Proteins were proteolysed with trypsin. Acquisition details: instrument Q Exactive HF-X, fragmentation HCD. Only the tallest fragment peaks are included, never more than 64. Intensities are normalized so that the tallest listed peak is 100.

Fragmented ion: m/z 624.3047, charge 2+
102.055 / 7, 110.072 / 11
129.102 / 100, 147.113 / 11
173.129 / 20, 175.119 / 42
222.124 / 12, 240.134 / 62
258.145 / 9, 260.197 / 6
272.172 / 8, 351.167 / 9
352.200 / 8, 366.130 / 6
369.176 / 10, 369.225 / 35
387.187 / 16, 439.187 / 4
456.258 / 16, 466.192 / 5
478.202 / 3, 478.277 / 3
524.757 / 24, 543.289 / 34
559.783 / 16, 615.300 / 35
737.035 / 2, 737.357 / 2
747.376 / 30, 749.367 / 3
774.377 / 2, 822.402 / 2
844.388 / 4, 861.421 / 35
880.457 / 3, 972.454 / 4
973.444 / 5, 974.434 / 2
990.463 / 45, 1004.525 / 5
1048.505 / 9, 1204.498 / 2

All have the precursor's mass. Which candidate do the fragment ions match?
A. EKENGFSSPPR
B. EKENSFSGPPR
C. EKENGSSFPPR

A, that is, EKENGFSSPPR. The matched b and y ions number 11 for A, 9 for B and 9 for C.

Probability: 99%
Matched peaks: [(175.119, "y1+"), (272.172, "y2+"), (369.225, "y3+"), (456.258, "y4+"), (543.289, "y5+"), (747.376, "y7+"), (861.421, "y8+"), (990.463, "y9+"), (559.783, "y10++"), (258.145, "b2+"), (387.187, "b3+"), (352.200, "y3-NH3+"), (844.388, "y8-NH3+"), (972.454, "y9-H2O+"), (973.444, "y9-NH3+"), (240.134, "b2-H2O+"), (369.176, "b3-H2O+"), (102.055, "a1+"), (615.300, "parent-H2O++")]